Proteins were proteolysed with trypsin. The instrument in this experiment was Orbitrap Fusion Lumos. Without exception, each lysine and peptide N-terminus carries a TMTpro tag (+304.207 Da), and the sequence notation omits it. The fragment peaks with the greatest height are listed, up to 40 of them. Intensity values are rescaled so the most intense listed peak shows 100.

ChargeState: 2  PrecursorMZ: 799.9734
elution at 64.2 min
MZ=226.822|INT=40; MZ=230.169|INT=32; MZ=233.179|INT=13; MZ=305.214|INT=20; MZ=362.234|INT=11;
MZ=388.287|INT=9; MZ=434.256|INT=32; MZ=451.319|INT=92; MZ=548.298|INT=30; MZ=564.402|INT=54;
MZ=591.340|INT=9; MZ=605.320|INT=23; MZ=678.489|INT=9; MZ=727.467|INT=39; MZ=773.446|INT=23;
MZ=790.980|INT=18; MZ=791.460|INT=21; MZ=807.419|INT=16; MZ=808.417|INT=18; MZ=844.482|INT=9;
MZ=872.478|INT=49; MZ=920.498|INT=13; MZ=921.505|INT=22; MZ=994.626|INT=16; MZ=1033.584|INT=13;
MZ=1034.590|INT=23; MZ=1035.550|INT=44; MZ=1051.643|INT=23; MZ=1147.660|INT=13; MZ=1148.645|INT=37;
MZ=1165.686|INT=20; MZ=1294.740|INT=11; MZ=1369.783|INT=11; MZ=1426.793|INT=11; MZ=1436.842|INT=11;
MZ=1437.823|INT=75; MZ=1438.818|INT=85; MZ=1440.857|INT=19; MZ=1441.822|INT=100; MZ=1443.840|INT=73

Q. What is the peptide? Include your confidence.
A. ENGPVAYLK
Posterior probability: 99%

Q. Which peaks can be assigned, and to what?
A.
451.319: y1
564.402: y2
727.467: y3
994.626: y6
1051.643: y7
1165.686: y8
434.256: b1
548.298: b2
605.320: b3
872.478: b6
1035.550: b7
844.482: a6
791.460: precursor-NH3++
305.214: tag ion
Likely co-fragmented peptide: GTQSELLIK, charge 2, m/z 798.99; its peaks: b3 591.340, b5 807.419, b6 920.498, b7 1033.584